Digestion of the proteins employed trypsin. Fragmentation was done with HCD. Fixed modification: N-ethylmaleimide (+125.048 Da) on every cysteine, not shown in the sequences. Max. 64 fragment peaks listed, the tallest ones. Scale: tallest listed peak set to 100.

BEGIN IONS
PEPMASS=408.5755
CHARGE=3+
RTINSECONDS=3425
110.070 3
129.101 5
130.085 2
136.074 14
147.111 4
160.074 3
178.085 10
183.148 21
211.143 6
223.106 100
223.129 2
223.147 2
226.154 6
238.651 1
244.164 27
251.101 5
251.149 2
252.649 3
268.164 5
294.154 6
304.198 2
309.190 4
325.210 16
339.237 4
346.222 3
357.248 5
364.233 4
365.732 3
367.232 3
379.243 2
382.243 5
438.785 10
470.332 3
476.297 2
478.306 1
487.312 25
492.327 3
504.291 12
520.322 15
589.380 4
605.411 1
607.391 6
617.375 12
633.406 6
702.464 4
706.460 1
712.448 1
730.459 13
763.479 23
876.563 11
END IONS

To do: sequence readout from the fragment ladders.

The precursor appears at m/z 408.5755 with charge 3+; its neutral mass is 1222.705 Da.

y ladder, read from the C-terminal end, beginning with water plus a proton (19.018):
y1 147.111: +128.093 = K
y2 244.164: +97.053 = P
y3 357.248: +113.084 = L/I
y4 470.332: +113.084 = L/I
y5 607.391: +137.059 = H
y6 706.460: +99.069 = V
y7 763.479: +57.019 = G
y8 876.563: +113.084 = L/I
From the final y ion to the full peptide (MH+): 347.15 = unidentified residues

From these steps alone: {347.15}LGVHLLPK. L is written for L/I.

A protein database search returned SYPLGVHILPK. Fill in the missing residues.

347.15 = SYP (calculated 347.148)
Total: 1222.707 Da calculated, 1222.705 Da from the precursor.

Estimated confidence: very high, 99%
Explained peaks: {"immonium H": 110.070, "y1-H2O": 129.101, "y1-NH3": 130.085, "immonium Y": 136.074, "y1": 147.111, "PL-CO internal": 183.148, "PL internal": 211.143, "a2": 223.106, "y2-H2O": 226.154, "y2": 244.164, "b2": 251.101, "HI internal": 251.149, "PLG internal": 268.164, "GVH internal": 294.154, "y5^2": 304.198, "y9^3": 325.210, "y3-H2O": 339.237, "y3": 357.248, "HIL internal": 364.233, "PLGV internal": 367.232, "y7^2": 382.243, "y8^2": 438.785, "y4": 470.332, "y9^2": 487.312, "PLGVH internal": 504.291, "y5": 607.391, "PLGVHI internal": 617.375, "y6": 706.460, "y7": 763.479, "y8": 876.563}